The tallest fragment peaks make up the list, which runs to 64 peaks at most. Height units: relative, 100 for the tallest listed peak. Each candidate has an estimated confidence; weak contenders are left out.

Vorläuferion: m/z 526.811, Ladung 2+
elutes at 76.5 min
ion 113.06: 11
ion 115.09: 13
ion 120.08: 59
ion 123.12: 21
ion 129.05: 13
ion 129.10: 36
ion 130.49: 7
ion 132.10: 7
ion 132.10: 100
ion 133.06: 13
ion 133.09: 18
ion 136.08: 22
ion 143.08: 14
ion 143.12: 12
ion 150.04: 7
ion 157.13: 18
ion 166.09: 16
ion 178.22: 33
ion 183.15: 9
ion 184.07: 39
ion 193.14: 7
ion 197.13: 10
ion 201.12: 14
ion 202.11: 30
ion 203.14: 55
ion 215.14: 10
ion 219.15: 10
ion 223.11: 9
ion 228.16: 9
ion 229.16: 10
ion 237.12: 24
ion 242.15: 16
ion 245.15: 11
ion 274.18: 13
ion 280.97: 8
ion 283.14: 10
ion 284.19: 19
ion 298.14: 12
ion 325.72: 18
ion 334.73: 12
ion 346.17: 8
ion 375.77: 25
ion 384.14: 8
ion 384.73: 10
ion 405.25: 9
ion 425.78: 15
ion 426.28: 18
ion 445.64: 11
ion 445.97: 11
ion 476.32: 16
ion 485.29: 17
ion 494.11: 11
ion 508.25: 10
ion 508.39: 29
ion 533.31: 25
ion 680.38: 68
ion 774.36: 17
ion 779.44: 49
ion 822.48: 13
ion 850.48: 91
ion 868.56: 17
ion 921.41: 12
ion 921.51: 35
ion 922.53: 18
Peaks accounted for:
| m/z | ion |
|---|---|
| 132.10 | y1 |
| 203.14 | y2 |
| 274.18 | y3 |
| 405.25 | b3 |
| 533.31 | b4 |
| 680.38 | b5 |
| 779.44 | b6 |
| 850.48 | b7 |
| 822.48 | a7 |
| 242.15 | internal-VAA |
| 120.08 | immonium F |
| 136.08 | immonium Y |
First choice: KYLQFVAAL
Assignment confidence: near certain, 99%
Modifications: none
Molecular formula: C52H81N11O12
Explained intensity: 39%
From protein: Transformation/transcription domain-associated protein (TRRAP, Q9Y4A5)
Residues: 20-28
Precursor neutral mass: 1051.607 Da
Order not shown by the fragments: K1-L3

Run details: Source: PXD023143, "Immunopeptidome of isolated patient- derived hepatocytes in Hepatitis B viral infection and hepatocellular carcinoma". The origin of the sample is Homo sapiens. Conditions of this sample: extract: HLA-I bound peptides (immunoprecipitation). The peptides under study were measured in the absence of a protease digestion step. Spectra from Orbitrap Fusion Lumos, fragmentation method HCD.